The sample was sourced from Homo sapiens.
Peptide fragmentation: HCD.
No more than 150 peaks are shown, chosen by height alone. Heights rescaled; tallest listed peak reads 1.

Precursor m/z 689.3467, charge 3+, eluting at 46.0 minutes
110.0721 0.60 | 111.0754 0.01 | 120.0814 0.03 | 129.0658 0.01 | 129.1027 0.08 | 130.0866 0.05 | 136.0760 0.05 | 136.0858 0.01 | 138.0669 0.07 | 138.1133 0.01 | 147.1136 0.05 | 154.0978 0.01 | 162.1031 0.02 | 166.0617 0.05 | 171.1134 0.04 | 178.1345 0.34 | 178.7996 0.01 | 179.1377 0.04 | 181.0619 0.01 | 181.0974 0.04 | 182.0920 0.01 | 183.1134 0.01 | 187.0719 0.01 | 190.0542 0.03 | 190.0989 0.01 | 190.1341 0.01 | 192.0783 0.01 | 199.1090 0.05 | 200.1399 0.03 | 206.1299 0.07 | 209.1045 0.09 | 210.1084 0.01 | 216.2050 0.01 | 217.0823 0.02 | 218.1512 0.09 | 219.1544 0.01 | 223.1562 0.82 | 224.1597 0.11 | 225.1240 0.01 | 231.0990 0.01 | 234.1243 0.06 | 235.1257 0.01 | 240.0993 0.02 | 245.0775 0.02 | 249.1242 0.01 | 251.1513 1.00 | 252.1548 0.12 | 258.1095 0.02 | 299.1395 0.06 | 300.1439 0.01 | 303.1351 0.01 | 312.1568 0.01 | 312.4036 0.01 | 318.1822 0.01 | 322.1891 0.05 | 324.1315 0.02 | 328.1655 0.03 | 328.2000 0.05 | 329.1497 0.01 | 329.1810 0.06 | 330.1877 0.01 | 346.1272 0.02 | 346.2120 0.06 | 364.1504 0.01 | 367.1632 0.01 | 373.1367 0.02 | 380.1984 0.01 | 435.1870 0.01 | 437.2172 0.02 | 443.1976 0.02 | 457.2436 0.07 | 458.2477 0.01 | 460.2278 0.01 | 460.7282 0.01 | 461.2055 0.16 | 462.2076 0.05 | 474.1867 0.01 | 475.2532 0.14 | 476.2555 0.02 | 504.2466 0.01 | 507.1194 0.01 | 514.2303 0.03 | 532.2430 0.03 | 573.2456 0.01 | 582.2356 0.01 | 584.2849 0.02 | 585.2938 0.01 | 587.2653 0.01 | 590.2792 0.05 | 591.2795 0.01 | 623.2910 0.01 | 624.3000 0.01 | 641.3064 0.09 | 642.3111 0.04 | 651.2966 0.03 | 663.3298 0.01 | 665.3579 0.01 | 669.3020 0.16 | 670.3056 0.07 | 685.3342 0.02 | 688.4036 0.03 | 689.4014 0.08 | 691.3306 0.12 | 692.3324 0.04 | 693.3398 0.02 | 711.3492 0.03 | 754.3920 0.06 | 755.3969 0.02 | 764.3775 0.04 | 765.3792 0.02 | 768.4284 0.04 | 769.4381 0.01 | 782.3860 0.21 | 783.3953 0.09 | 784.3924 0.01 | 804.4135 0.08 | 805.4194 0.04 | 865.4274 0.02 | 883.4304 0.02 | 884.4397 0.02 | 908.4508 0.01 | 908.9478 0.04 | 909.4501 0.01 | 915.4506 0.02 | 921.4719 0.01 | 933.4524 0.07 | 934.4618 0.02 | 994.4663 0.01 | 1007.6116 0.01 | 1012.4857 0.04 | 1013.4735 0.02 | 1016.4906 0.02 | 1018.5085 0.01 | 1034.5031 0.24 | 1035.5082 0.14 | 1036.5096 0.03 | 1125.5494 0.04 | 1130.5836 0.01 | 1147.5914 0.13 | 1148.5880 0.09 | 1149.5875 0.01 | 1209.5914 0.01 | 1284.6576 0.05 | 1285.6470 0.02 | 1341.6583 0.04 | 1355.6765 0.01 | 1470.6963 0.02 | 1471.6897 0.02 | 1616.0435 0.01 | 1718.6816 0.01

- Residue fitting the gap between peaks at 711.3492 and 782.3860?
  Here the gap is 71.0368, a match for alanine (A) with its residue mass of 71.0371.

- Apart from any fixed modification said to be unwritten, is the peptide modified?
  Nope.

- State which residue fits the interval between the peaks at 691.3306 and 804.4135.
  The residue matching the gap of 113.0829 is leucine or isoleucine (L/I), residue mass 113.0841.

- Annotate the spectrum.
  y1	147.1136
y2	218.1512
y3	346.2120
y4	475.2532
y5	590.2792
y6	691.3306
y7	804.4135
y8	933.4524
y9	1034.5031
y10	1147.5914
y11	1284.6576
y12	1355.6765
y13	1470.6963
y16++	908.4508
b2	251.1513
b6	711.3492
b7	782.3860
b8++	460.2278
y1-H2O	129.1027
y1-NH3	130.0866
y2-H2O	200.1399
y3-H2O	328.2000
y3-NH3	329.1810
y4-H2O	457.2436
y8-H2O	915.4506
y9-H2O	1016.4906
b7-H2O	764.3775
a2	223.1562
a7	754.3920
internal-PT-CO	171.1134
internal-PT-H2O	181.0974
internal-DA	187.0719
internal-PT	199.1090
internal-AH	209.1045
internal-TD	217.0823
internal-TE	231.0990
internal-EQ-H2O	240.0993
internal-DE	245.0775
internal-TF	249.1242
internal-EQ	258.1095
internal-AHL	322.1891
internal-DAH	324.1315
internal-EQA	329.1497
internal-TDE	346.1272
internal-TFD	364.1504
internal-DEQ	373.1367
internal-TFDA	435.1870
internal-DAHL	437.2172
internal-PTFD	461.2055
internal-TDEQ	474.1867
internal-PTFDA	532.2430
internal-PTFDAH	669.3020
imm H	110.0721
imm F	120.0814
imm H isotope	111.0754
internal-AH isotope	210.1084
y2 isotope	219.1544
a2 isotope	224.1597
b2 isotope	252.1548
y3-NH3 isotope	330.1877
y4-H2O isotope	458.2477
b8++ isotope	460.7282
internal-PTFD isotope	462.2076
y4 isotope	476.2555
y5 isotope	591.2795
internal-PTFDAH isotope	670.3056
y6 isotope	692.3324
y6 2nd isotope	693.3398
a7 isotope	755.3969
b7-H2O isotope	765.3792
b7 isotope	783.3953
b7 2nd isotope	784.3924
y7 isotope	805.4194
y8 isotope	934.4618
y9 isotope	1035.5082
y9 2nd isotope	1036.5096
y10 isotope	1148.5880
y10 2nd isotope	1149.5875
y13 isotope	1471.6897

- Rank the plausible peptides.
  HLPTFDAHLTELTDEQAK
Assignment confidence: 99%
Next best: none found

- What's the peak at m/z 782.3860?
  mz=782.3860; ion=b7; description=the first 7 residues (HLPTFDA), charge 1+

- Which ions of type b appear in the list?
  b2, b6, b7 and b8.